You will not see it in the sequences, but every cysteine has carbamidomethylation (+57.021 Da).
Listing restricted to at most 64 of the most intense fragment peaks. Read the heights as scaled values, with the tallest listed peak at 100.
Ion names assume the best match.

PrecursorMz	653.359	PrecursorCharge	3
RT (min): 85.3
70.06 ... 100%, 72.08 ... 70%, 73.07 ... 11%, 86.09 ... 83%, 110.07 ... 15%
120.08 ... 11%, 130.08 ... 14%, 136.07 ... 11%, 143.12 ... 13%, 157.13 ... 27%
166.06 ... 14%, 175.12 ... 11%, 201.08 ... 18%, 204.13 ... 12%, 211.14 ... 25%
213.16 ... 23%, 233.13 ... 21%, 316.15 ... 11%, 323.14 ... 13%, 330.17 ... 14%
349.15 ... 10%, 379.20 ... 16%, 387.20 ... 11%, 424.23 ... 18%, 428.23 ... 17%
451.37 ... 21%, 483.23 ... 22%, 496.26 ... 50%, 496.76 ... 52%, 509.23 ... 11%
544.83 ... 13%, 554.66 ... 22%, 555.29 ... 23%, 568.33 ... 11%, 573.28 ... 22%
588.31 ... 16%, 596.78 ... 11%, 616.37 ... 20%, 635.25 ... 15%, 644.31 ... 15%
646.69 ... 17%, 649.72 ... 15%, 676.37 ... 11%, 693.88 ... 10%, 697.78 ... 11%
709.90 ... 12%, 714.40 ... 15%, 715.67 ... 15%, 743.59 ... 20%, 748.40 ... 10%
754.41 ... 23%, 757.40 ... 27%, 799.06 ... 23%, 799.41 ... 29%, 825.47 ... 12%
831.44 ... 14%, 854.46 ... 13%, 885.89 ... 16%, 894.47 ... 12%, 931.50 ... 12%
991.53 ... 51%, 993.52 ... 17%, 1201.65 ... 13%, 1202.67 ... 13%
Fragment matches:
175.12: y(1) +R
616.37: y(6)
894.47: y(8) +YD
991.53: y(9) +P
496.26: y(9)++
1201.65: y(11) +PL
644.31: b(7)
757.40: b(8) +I
854.46: b(9) +P
157.13: a(2)
316.15: int(SEV)
70.06: P immonium
72.08: V immonium
86.09: L/I immonium
496.76: y(9)++ iso1
Matches:
- ALSEVSGIPLPYDSLGAIR	fairly high
Modifications: none | Formula: C88H144N22O28 | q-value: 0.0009 | From protein: NADH dehydrogenase [ubiquinone] iron-sulfur protein 1 (L484_004948, W9RU22) | Location: 663-681 | Precursor neutral mass: 1957.055 Da | Residues the ladder does not order: A1-G7, Y12-D13, S14-I18

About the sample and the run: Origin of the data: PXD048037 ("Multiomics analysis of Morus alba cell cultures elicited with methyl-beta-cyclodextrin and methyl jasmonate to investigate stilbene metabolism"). Species sampled: Morus alba. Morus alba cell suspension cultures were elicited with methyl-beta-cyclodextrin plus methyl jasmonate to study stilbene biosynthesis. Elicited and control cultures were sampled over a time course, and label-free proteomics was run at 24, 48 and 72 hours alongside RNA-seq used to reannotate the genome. Experimental condition: material: suspension culture cells; extract: total protein, phenol extraction, tryptic digest; treatment: control (unelicited); time: 72 h. Proteolysis: trypsin. Acquisition: CID on 6550 iFunnel Q-TOF LC/MS.